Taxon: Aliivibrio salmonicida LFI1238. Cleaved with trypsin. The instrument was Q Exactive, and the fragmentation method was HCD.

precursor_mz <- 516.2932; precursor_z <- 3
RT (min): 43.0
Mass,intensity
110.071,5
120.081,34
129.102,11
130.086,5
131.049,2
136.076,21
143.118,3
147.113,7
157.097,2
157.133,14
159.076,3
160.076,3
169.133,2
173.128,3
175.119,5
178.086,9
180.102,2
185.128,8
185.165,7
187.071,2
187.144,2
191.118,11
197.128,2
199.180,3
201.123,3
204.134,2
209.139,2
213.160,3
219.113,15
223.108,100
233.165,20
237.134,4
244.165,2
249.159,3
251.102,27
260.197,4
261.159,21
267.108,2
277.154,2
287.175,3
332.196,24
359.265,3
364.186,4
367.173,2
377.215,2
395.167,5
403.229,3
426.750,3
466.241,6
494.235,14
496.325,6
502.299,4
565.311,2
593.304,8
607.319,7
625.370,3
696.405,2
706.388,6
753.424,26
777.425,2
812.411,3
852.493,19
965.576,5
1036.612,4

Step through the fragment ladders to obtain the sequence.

Converting the precursor at m/z 516.2932 (3+) to neutral mass gives 1545.858 Da.

y series, reading in from the C-terminus, initial value water plus a proton (19.018):
y1 147.113: +128.095 = K
y2 260.197: +113.084 = L/I
y3 359.265: +99.068 = V
y4 496.325: +137.060 = H
y5 625.370: +129.045 = E
y6 696.405: +71.035 = A
y7 753.424: +57.019 = G
y8 852.493: +99.069 = V
y9 965.576: +113.083 = L/I
y10 1036.612: +71.036 = A
Step from the final y ion to the whole peptide (MH+): 510.25 = a gap, left open

b ladder from the N-terminus, baseline proton = 1.007:
b2 251.102: +250.095 = tentatively S + Y, order unknown
b3 364.186: +113.084 = L/I

The complement of y 1036.612 lies 147.07 from b 364.186: F

So far the sequence reads <gap 250.095>LFALVGAEHVLK, with masses in place of the unread parts. L is written for L/I.

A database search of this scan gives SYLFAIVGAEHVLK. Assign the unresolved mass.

250.095: SY, 250.095 by calculation
Whole peptide: calculated 1545.856 Da, measured 1545.858.

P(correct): 0.99
Peak labels: 110.071: imm. H, 120.081: imm. F, 129.102: y1-H2O, 130.086: y1-NH3, 136.076: imm. Y, 147.113: y1, 157.097: int. VG, 157.133: int. AI-CO, 185.128: int. AI, 185.165: int. IV-CO, 191.118: int. FA-CO, 209.139: int. HV-CO, 213.160: int. IV, 219.113: int. FA, 223.108: a2, 233.165: int. LF-CO, 237.134: int. HV, 249.159: int. YL-CO, 251.102: b2, 260.197: y2, 261.159: int. LF, 267.108: int. EH, 277.154: int. YL, 332.196: int. LFA, 359.265: y3, 364.186: b3, 377.215: y7++, 395.167: int. GAEH, 426.750: y8++, 496.325: y4, 625.370: y5, 696.405: y6, 753.424: y7, 852.493: y8, 965.576: y9, 1036.612: y10